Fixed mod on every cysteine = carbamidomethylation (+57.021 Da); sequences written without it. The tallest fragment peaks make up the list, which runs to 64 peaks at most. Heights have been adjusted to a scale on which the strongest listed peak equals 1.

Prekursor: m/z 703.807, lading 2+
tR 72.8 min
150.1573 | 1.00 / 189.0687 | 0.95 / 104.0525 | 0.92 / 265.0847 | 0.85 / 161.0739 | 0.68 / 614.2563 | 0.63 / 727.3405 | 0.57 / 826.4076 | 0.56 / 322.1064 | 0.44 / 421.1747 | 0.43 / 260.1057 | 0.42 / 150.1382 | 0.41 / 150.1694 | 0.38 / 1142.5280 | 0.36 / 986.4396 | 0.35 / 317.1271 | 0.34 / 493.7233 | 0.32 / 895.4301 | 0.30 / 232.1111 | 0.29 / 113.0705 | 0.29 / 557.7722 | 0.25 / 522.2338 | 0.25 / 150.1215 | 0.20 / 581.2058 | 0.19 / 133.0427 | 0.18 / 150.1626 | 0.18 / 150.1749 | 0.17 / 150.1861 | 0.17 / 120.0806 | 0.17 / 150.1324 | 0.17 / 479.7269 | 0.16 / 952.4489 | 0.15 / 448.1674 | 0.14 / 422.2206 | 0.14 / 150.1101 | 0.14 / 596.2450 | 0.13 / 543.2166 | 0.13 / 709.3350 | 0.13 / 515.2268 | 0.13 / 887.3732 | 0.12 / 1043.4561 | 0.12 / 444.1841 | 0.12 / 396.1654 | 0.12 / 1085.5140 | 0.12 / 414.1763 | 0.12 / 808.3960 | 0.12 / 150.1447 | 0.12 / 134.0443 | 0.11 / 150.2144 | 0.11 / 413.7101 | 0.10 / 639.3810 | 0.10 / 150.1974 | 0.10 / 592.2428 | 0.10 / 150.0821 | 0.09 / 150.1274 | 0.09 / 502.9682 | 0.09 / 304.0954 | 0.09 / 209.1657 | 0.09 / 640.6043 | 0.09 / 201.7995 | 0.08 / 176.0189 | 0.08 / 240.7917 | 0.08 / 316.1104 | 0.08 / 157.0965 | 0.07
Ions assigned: Imm-M = 104.0525, Imm-F = 120.0806, Imm-C(cam) = 133.0427, y1 = 134.0443, internal-VG = 157.0965, internal-GM-CO = 161.0739, internal-GM = 189.0687, internal-VC-CO = 232.1111, internal-VC = 260.1057, y2 = 265.0847, y3-H2O = 304.0954, internal-CVG = 317.1271, y3 = 322.1064, b3-H2O = 396.1654, b7++ = 413.7101, b3 = 414.1763, y4 = 421.1747, internal-CVGM = 448.1674, b8++ = 493.7233, a4 = 515.2268, b4 = 543.2166, y5 = 581.2058, b5-H2O = 596.2450, b5 = 614.2563, b6-H2O = 709.3350, b6 = 727.3405, b7-H2O = 808.3960, b7 = 826.4076, b8 = 986.4396, b9 = 1085.5140, b10 = 1142.5280
Match: EFHEAIVCVGMD
Probability: 0.99
Next best: none
Theoretical neutral mass: 1405.6006 Da
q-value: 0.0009
From protein: Lipocalin/cytosolic fatty-acid binding domain-containing protein (LOC100050100, A0A9L0RPN5)
Position in protein: 158-169
Organism: Equus caballus
Precursor neutral mass: 1405.599 Da

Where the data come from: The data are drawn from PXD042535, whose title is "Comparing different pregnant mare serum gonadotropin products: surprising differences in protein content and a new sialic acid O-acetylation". Biological source: Equus caballus. The proteins underwent trypsin digestion. Acquired on Q Exactive.